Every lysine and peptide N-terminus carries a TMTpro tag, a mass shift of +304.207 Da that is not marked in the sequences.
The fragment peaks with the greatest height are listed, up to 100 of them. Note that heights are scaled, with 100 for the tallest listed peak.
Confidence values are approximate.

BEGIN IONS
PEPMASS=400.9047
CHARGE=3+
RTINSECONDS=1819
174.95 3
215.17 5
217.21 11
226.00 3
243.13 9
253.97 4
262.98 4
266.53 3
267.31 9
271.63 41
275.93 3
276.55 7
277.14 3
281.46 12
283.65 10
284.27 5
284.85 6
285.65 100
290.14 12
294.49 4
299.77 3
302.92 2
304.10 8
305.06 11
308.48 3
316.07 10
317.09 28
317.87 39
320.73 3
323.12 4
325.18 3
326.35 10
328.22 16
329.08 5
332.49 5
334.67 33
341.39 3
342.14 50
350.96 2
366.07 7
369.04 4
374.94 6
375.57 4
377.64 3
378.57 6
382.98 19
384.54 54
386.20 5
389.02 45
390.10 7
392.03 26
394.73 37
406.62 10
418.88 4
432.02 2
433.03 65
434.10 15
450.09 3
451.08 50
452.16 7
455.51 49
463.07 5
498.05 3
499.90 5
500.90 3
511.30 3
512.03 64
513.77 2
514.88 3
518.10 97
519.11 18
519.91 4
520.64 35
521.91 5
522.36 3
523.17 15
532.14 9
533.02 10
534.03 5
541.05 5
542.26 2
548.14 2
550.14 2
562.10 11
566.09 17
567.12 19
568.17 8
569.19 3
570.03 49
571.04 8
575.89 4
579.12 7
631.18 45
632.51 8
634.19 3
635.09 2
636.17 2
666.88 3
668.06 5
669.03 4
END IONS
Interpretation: QHLELTR (95%)
Error: -2.0 ppm | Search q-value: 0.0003 | Observed mass: 1199.692 Da | Order not shown by the fragments: none
Labelled peaks: 174.95 = y1; 275.93 = y2; 389.02 = y3; 518.10 = y4; 631.18 = y5; 316.07 = y5^2+; 384.54 = y6^2+; 433.03 = b1; 570.03 = b2; 285.65 = b2^2+; 342.14 = b3^2+; 406.62 = b4^2+; 394.73 = precursor-H2O^3+; 390.10 = y3 isotope; 434.10 = b1 isotope; 519.11 = y4 isotope; 571.04 = b2 isotope

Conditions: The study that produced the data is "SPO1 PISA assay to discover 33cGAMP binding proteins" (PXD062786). The sample comes from Bacillus phage SPO1. Experimental condition: material: phage-infected cell lysate; extract: soluble protein after heat treatment (PISA); multiplexed conditions: buffer control, 3′3′-cGAMP 200 µM, 3′3′-cGG 200 µM; heat gradient 48–58 °C. Proteins were digested with trypsin. Instrument used: Orbitrap Eclipse. Fragmentation used: CID. Low-resolution MS/MS; allow 0.5 m/z on fragment masses.